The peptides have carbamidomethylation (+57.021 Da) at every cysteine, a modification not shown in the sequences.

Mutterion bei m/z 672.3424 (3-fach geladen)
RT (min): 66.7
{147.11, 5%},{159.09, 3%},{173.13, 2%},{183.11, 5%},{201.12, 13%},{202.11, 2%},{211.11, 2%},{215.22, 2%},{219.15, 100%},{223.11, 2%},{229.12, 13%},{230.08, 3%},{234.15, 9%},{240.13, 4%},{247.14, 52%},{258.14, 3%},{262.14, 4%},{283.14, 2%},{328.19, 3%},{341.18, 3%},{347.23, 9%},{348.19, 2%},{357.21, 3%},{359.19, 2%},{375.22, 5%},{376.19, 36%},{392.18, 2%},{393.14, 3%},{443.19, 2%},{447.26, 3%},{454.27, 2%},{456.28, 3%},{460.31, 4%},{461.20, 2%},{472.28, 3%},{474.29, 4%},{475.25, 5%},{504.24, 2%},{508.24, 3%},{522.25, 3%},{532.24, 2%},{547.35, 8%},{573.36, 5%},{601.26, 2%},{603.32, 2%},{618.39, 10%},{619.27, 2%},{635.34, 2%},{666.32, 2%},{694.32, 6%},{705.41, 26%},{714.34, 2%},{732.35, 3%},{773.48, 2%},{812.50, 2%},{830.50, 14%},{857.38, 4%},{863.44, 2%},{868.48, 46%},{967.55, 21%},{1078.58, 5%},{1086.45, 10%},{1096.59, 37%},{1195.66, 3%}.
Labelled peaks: y1 147.11 | immonium W 159.09 | b2-H2O 240.13 | b2 258.14 | y2 262.14 | y3-H2O 357.21 | y3 375.22 | y4-H2O 456.28 | y4 474.29 | b4 508.24 | y5 573.36 | a5 666.32 | b5 694.32 | y7 773.48 | y8 830.50 | b6 857.38 | b8 1086.45
Call: KESYWYNDVGTVVVIDK
Assignment confidence: 0.90
PTMs: none | Elemental formula: C93H139N21O29 | Theoretical neutral mass: 2014.0048 Da | Matched intensity: 14%
Likely co-fragmented peptide: FVEVYSASLLSK (2+), giving y2 234.15 | b2 247.14 | y3 347.23 | b3 376.19 | y4 460.31 | b4 475.25 | y5 547.35 | y6 618.39 | y7 705.41 | y8 868.48 | y9 967.55 | y10 1096.59 | y11 1195.66

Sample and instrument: Sample organism: Ectocarpus siliculosus. Sample details: strain: Ec32; material: histones from isolated nuclei; extract: acid-extracted histones, SDS-PAGE gel band, protease digest. Digestion enzyme: trypsin. MS2 spectra: HCD, acquired on Q Exactive HF-X.